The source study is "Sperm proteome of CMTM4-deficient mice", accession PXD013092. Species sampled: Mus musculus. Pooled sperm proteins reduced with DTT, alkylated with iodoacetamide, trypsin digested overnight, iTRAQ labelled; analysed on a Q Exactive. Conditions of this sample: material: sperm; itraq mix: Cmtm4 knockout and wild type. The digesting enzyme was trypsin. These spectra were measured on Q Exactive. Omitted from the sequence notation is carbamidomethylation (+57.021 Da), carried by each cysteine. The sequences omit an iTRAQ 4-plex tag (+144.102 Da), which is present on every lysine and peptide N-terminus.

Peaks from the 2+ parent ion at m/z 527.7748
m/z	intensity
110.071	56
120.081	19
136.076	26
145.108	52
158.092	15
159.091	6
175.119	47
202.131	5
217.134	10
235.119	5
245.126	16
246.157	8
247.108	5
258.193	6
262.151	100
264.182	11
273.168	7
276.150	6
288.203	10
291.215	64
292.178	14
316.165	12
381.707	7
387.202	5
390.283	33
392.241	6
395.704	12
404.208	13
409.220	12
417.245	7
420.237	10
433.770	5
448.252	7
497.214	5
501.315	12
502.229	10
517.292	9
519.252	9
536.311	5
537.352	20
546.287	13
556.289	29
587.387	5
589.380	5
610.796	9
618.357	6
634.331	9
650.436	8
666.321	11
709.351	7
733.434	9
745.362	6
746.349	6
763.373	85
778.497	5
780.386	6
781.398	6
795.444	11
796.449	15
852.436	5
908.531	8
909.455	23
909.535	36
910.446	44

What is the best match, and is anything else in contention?
- FPFAAN(deam)SR 0.98

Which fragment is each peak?
175.119: y1
262.151: y2
519.252: y5
666.321: y6
763.373: y7
292.178: b1
158.092: y1-NH3
245.126: y2-NH3
502.229: y5-NH3
745.362: y7-H2O
746.349: y7-NH3
264.182: a1
316.165: int PFA
387.202: int PFAA
120.081: imm. F
145.108: tag ion